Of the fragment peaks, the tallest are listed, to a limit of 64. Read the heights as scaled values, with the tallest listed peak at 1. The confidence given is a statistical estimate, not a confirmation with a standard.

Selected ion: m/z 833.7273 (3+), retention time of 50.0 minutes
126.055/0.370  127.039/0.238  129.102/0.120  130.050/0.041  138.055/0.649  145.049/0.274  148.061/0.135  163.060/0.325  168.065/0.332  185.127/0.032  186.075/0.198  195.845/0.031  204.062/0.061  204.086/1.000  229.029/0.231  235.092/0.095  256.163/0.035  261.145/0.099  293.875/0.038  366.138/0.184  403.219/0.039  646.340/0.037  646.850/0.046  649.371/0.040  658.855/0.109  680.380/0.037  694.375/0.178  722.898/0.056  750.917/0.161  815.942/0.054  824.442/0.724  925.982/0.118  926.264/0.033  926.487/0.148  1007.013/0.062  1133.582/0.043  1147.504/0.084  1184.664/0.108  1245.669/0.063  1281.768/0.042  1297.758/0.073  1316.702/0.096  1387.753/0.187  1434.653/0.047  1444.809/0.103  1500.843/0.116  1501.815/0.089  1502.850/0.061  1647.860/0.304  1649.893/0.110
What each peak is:
- 130.050: y1-H2O
- 138.055: HexNAc fragment oxonium
- 148.061: y1
- 168.065: HexNAc-2H2O oxonium
- 185.127: int LA
- 186.075: HexNAc-H2O oxonium
- 204.086: HexNAc oxonium
- 256.163: int LAA
- 261.145: y2
- 366.138: HexHexNAc oxonium
- 403.219: y4
- 649.371: b12++
- 658.855: y12++
- 722.898: Y0++
- 824.442: Y1++
- 925.982: Y2++
- 926.487: Y2++ 13C
- 1007.013: Y3++
- 1184.664: b11
- 1297.758: b12
- 1316.702: y12
- 1444.809: Y0
Peptide: KN(HexNAc2Hex4)STKQEILAALE (0.90)
PTMs: an N-glycan of composition HexNAc2Hex4 on N2
Elemental formula: C102H175N19O52
Error: -1.3 ppm
Cleavages seen: 4 of 12
Source protein: Prosaposin (PSAP, P07602)

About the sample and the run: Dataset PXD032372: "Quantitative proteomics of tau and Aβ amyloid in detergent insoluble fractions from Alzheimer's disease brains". Taxonomy: Homo sapiens. Experimental condition: material: frontal cortex; clinical group: Alzheimer's disease. Enzyme used for proteolysis: Lys-N. Acquisition: HCD on Orbitrap Eclipse.